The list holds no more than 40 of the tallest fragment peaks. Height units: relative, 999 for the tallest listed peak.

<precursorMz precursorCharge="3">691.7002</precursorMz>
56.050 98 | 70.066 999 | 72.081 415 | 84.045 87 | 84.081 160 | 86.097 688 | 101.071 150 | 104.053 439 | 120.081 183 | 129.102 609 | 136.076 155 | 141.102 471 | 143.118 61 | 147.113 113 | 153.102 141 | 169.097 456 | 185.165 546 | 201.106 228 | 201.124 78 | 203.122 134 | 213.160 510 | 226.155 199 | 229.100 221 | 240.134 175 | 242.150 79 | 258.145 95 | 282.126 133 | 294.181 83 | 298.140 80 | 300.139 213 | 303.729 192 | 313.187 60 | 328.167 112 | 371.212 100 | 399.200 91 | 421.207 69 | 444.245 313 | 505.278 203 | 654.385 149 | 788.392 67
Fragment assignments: y1+ +K (147.113), y2+ +F (294.181), y4+ +PN (505.278), y7+ +PGE (788.392), b2+ +AP (169.097), b3+ +M (300.139), b4+ +V (399.200), y1-H2O+ (129.102), b3-H2O+ (282.126), a2+ (141.102), a4+ (371.212), int PM-CO (201.106), int TV (201.124), int PK (226.155), int PM (229.100), int VGT-H2O (240.134), int LQ (242.150), int VGT (258.145), int PMV (328.167), int GTVY (421.207), immonium P (70.066), immonium V (72.081), immonium E-H2O (84.045), immonium K-NH3 (84.081), immonium L/I (86.097), immonium Q (101.071), immonium M (104.053), immonium F (120.081), immonium Y (136.076)
Proposed sequence: APMVGTVYLQPKPGEPNFK
How sure: highly likely, 90%
Could also be: none
Monoisotopic mass: 2072.0765 Da; Precursor error: +1.1 ppm; Matched intensity: 76%; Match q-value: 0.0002; Observed mass: 2072.079 Da

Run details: Origin (species): Fructobacillus tropaeoli. Recorded for this sample: strain: CRL 2034; material: cell-free extract; medium: MRSf; time: 24 h growth; extract: size-exclusion chromatography selenium peak fraction, trypsin digest. Proteolysis: trypsin. Spectra were recorded on Q Exactive HF using HCD fragmentation.